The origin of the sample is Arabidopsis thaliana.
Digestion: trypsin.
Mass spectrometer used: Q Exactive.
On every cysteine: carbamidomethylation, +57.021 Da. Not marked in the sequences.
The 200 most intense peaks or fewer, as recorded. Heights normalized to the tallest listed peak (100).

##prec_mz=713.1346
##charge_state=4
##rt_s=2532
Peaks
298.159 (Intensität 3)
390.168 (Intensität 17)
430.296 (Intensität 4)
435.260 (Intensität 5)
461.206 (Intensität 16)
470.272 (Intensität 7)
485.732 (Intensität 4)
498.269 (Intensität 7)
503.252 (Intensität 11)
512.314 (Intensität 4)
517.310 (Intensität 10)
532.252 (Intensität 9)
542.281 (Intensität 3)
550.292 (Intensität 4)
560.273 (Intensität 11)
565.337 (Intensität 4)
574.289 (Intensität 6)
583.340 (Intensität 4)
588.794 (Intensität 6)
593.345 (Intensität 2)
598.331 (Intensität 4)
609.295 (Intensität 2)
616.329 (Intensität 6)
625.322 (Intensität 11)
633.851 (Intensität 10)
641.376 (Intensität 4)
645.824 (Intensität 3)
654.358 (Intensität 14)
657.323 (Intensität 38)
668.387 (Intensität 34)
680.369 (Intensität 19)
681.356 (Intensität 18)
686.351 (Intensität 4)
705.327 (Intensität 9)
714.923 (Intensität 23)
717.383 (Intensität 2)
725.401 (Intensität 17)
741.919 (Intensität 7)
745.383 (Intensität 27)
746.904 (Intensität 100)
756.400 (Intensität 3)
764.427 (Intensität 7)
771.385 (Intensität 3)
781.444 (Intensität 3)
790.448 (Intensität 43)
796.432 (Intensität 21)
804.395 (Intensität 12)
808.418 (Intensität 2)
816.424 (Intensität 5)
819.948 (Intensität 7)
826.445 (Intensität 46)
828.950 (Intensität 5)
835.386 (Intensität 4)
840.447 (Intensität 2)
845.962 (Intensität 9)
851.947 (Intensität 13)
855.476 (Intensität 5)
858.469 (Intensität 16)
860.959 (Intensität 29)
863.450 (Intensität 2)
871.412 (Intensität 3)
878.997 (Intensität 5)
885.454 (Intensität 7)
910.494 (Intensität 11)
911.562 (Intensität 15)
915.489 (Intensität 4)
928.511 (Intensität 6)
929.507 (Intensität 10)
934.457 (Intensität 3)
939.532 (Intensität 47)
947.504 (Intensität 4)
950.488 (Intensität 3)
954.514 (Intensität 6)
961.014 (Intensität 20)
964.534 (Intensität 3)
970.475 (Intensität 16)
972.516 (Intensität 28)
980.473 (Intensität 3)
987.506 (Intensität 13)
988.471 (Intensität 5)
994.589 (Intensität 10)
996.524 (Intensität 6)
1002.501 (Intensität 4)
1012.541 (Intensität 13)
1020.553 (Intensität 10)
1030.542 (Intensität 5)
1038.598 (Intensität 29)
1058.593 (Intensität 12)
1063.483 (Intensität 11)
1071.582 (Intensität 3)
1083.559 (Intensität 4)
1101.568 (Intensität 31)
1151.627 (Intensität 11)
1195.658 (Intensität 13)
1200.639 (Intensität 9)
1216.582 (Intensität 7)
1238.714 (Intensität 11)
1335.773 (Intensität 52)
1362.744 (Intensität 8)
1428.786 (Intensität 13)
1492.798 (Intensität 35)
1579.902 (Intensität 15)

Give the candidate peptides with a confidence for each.
LLEPYEIATVEVPEAHM(ox)GPVVELLGK
Assignment confidence: high, 99%
Lower-ranked matches: none

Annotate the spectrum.
390.168: int EPY
430.296: y4
435.260: b4-H2O
498.269: y14 3+
503.252: int LEPY
574.289: int PYEIA
598.331: y11 2+
616.329: b5
633.851: y12 2+
717.383: a6
745.383: b6
746.904: y14 2+
796.432: y15 2+
840.447: b7-H2O
851.947: y16-H2O 2+
858.469: b7
860.959: y16 2+
910.494: y17 2+
911.562: y9
929.507: b8
961.014: y18 2+
964.534: y19-CH4SO 2+
996.524: y19 2+
1012.541: b9-H2O
1030.542: b9
1058.593: y10
1195.658: y11
1428.786: y14-CH4SO
1492.798: y14